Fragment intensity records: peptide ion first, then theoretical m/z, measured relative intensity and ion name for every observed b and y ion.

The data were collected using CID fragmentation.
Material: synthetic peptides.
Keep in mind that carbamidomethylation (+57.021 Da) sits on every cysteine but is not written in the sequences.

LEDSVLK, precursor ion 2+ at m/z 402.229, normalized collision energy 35
147.113/0.03 = y(1)
243.134/0.37 = b(2)
260.197/0.03 = y(2)
358.161/0.03 = b(3)
359.265/0.02 = y(3)
446.297/0.05 = y(4)
544.261/0.02 = b(5)
561.324/1.00 = y(5)
657.345/0.02 = b(6)
690.367/0.26 = y(6)

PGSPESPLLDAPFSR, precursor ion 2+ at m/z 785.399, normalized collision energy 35
242.114/0.05 = b(3)
262.151/0.01 = y(2)
339.166/0.01 = b(4)
409.219/0.01 = y(3)
468.209/0.11 = b(5)
506.272/0.37 = y(4)
508.282/0.04 = y(9)^2
551.798/0.11 = y(10)^2
555.241/0.17 = b(6)
577.309/1.00 = y(5)
652.294/0.02 = b(7)
664.846/0.65 = y(12)^2
692.336/0.36 = y(6)
708.362/0.22 = y(13)^2
736.873/0.04 = y(14)^2
765.378/0.06 = b(8)
805.420/0.18 = y(7)
878.462/0.12 = b(9)
918.504/0.05 = y(8)
993.489/0.54 = b(10)
1015.557/0.92 = y(9)
1064.526/0.11 = b(11)
1102.589/0.56 = y(10)
1231.632/0.05 = y(11)
1328.684/0.25 = y(12)
1395.679/0.01 = b(14)
1415.717/0.03 = y(13)
1472.738/0.02 = y(14)

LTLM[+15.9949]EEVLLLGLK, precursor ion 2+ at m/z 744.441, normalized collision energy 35
260.197/0.02 = y(2)
317.218/0.20 = y(3)
328.223/0.01 = b(3)
430.302/0.25 = y(4)
475.258/0.08 = b(4)
507.316/0.10 = y(9)^2
543.386/0.27 = y(5)
580.833/0.14 = y(10)^2
604.301/0.05 = b(5)
637.375/1.00 = y(11)^2
656.471/0.32 = y(6)
687.899/0.17 = y(12)^2
733.344/0.05 = b(6)
755.539/0.21 = y(7)
832.412/0.30 = b(7)
884.582/0.22 = y(8)
945.496/0.15 = b(8)
1013.624/0.45 = y(9)
1058.580/0.18 = b(9)
1160.660/0.31 = y(10)
1171.664/0.15 = b(10)
1228.686/0.05 = b(11)
1273.744/0.19 = y(11)
1341.770/0.04 = b(12)
1374.791/0.02 = y(12)

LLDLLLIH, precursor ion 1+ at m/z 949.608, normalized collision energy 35
342.202/0.10 = b(3)
382.245/0.05 = y(3)
455.286/0.19 = b(4)
495.329/0.04 = y(4)
568.370/0.48 = b(5)
608.413/0.08 = y(5)
681.455/1.00 = b(6)
723.440/0.07 = y(6)
794.539/0.34 = b(7)
836.524/0.02 = y(7)

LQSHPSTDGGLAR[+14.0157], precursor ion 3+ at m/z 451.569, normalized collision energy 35
187.132/0.02 = y(3)^2
189.135/0.05 = y(1)
215.642/0.03 = y(4)^2
233.624/0.02 = b(4)^2
242.150/0.25 = b(2)
244.153/0.04 = y(5)^2
260.172/0.13 = y(2)
282.150/0.02 = b(5)^2
301.666/0.02 = y(6)^2
325.666/0.07 = b(6)^2
329.182/0.03 = b(3)
352.190/0.03 = y(7)^2
373.256/0.11 = y(3)
376.190/0.06 = b(7)^2
395.706/0.02 = y(8)^2
430.277/0.30 = y(4)
433.704/0.48 = b(8)^2
444.233/0.63 = y(9)^2
462.215/0.03 = b(9)^2
466.241/0.17 = b(4)
487.299/0.23 = y(5)
490.725/0.04 = b(10)^2
512.762/0.04 = y(10)^2
547.267/0.24 = b(11)^2
556.278/1.00 = y(11)^2
563.294/0.02 = b(5)
582.786/0.06 = b(12)^2
602.326/0.18 = y(6)
620.307/0.30 = y(12)^2
650.326/0.02 = b(6)
703.373/0.07 = y(7)
751.373/0.03 = b(7)
866.400/0.01 = b(8)
887.458/0.12 = y(9)
980.443/0.02 = b(10)

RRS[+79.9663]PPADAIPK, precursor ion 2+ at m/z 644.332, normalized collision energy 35
244.166/0.60 = y(2)
272.160/0.02 = y(5)^2
307.679/0.02 = y(6)^2
313.210/0.09 = b(2)
337.660/0.03 = b(5)^2
357.250/0.04 = y(3)
373.179/0.08 = b(6)^2
404.732/0.03 = y(8)^2
428.287/0.50 = y(4)
430.692/0.03 = b(7)^2
466.211/0.28 = b(8)^2
480.208/0.04 = b(3)
488.231/0.04 = y(9)^2
522.753/0.59 = b(9)^2
543.314/0.04 = y(5)
566.282/0.13 = y(10)^2
571.279/0.15 = b(10)^2
577.261/0.04 = b(4)
614.351/0.16 = y(6)
674.313/0.02 = b(5)
711.404/0.05 = y(7)
745.351/0.06 = b(6)
808.456/0.37 = y(8)
860.377/0.57 = b(7)
931.415/0.09 = b(8)
975.455/0.04 = y(9)
1044.499/1.00 = b(9)
1141.551/0.08 = b(10)

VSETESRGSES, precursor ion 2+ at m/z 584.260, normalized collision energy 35
187.108/0.04 = b(2)
235.092/0.03 = y(2)
316.150/0.04 = b(3)
376.164/0.01 = y(7)^2
379.146/0.07 = y(4)
417.198/0.10 = b(4)
423.701/0.02 = b(8)^2
467.217/0.08 = b(9)^2
491.210/0.11 = y(9)^2
531.739/1.00 = b(10)^2
535.247/0.39 = y(5)
546.241/0.28 = b(5)
622.279/0.39 = y(6)
633.273/0.04 = b(6)
751.322/0.30 = y(7)
789.374/0.28 = b(7)
846.395/0.05 = b(8)
852.369/0.45 = y(8)
933.427/0.36 = b(9)
981.412/0.25 = y(9)
1062.470/0.05 = b(10)
1068.444/0.13 = y(10)

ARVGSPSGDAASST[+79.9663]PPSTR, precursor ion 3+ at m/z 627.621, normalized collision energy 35
228.146/0.02 = b(2)
230.629/0.01 = y(4)^2
276.167/0.03 = y(2)
279.156/0.57 = y(5)^2
284.664/0.01 = b(6)^2
327.214/0.02 = b(3)
328.180/0.02 = b(7)^2
356.690/0.05 = b(8)^2
363.199/0.06 = y(3)
369.663/0.02 = y(6)^2
384.235/0.03 = b(4)
413.179/0.09 = y(7)^2
414.204/0.10 = b(9)^2
449.723/0.56 = b(10)^2
456.695/0.48 = y(8)^2
460.251/0.19 = y(4)
471.267/0.15 = b(5)
485.241/1.00 = b(11)^2
492.213/0.31 = y(9)^2
527.732/0.08 = y(10)^2
528.757/0.49 = b(12)^2
557.304/0.77 = y(5)
568.320/0.03 = b(6)
572.273/0.19 = b(13)^2
585.245/0.03 = y(11)^2
613.756/0.25 = y(12)^2
655.352/0.04 = b(7)
662.780/0.07 = b(14)^2
705.798/0.04 = y(14)^2
711.306/0.06 = b(15)^2
712.374/0.03 = b(8)
738.318/0.26 = y(6)
777.825/0.01 = y(16)^2
803.349/0.02 = b(17)^2
825.350/0.40 = y(7)
827.401/0.17 = b(9)
853.873/0.04 = b(18)^2
898.438/0.19 = b(10)
912.382/0.47 = y(8)
969.475/0.22 = b(11)
983.419/0.16 = y(9)
1054.456/0.01 = y(10)
1056.507/0.04 = b(12)
1226.505/0.08 = y(12)
1324.553/0.10 = b(14)

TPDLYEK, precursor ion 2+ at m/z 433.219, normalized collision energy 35
147.113/0.02 = y(1)
199.108/0.07 = b(2)
276.155/0.02 = y(2)
314.135/0.03 = b(3)
382.695/1.00 = y(6)^2
427.219/0.01 = b(4)
439.219/0.05 = y(3)
552.303/0.07 = y(4)
590.282/0.02 = b(5)
667.330/0.35 = y(5)
719.325/0.06 = b(6)
764.383/0.18 = y(6)

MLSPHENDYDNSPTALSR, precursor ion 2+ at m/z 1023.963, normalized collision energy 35
375.235/0.02 = y(3)
446.272/0.02 = y(4)
547.320/0.01 = y(5)
566.276/0.03 = b(5)
644.373/0.17 = y(6)
695.318/0.07 = b(6)
731.405/0.12 = y(7)
801.330/0.07 = b(14)^2
809.858/0.42 = y(14)^2
845.448/0.31 = y(8)
858.385/1.00 = y(15)^2
893.391/0.10 = b(16)^2
901.901/0.25 = y(16)^2
924.388/0.15 = b(8)
958.443/0.03 = y(17)^2
960.474/0.12 = y(9)
1087.451/0.05 = b(9)
1123.538/0.29 = y(10)
1202.478/0.17 = b(10)
1238.565/0.11 = y(11)
1316.521/0.07 = b(11)
1352.608/0.27 = y(12)
1403.553/0.10 = b(12)
1481.650/0.21 = y(13)
1601.654/0.02 = b(14)
1618.709/0.05 = y(14)
1672.691/0.03 = b(15)
1715.762/0.04 = y(15)
1785.775/0.06 = b(16)
1802.794/0.01 = y(16)
1872.807/0.03 = b(17)

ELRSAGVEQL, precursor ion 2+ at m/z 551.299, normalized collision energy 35
243.134/0.14 = b(2)
260.160/0.16 = y(2)
357.201/0.01 = b(7)^2
389.203/0.37 = y(3)
399.235/0.13 = b(3)
421.722/0.10 = b(8)^2
430.235/0.11 = y(8)^2
485.751/1.00 = b(9)^2
486.267/0.37 = b(4)
488.271/0.03 = y(4)
545.293/0.04 = y(5)
557.304/0.05 = b(5)
614.326/0.03 = b(6)
616.330/0.04 = y(6)
703.362/0.08 = y(7)
713.394/0.62 = b(7)
842.437/0.44 = b(8)
859.463/0.08 = y(8)
970.495/0.33 = b(9)
972.547/0.03 = y(9)

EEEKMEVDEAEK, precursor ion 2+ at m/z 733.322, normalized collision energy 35
259.092/0.03 = b(2)
276.155/0.05 = y(2)
347.193/0.19 = y(3)
388.135/0.04 = b(3)
388.660/0.04 = b(6)^2
475.710/0.03 = y(8)^2
476.235/0.48 = y(4)
516.230/0.04 = b(4)
539.758/0.28 = y(9)^2
591.262/0.36 = y(5)
595.748/0.58 = b(10)^2
604.279/0.65 = y(10)^2
647.271/0.11 = b(5)
660.269/0.19 = b(11)^2
668.800/0.14 = y(11)^2
690.330/0.39 = y(6)
776.313/0.08 = b(6)
819.373/0.68 = y(7)
875.382/0.08 = b(7)
950.414/1.00 = y(8)
990.408/0.21 = b(8)
1078.509/0.18 = y(9)
1119.451/0.06 = b(9)
1190.488/0.04 = b(10)
1207.551/0.07 = y(10)
1319.531/0.13 = b(11)

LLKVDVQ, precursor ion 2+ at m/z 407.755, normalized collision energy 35
147.076/0.15 = y(1)
227.175/0.30 = b(2)
227.673/0.03 = b(4)^2
246.145/0.05 = y(2)
334.721/0.02 = b(6)^2
351.213/0.06 = y(6)^2
355.270/0.03 = b(3)
361.172/0.02 = y(3)
454.339/0.03 = b(4)
460.240/0.08 = y(4)
569.366/0.08 = b(5)
588.335/1.00 = y(5)
668.434/0.32 = b(6)
701.419/0.15 = y(6)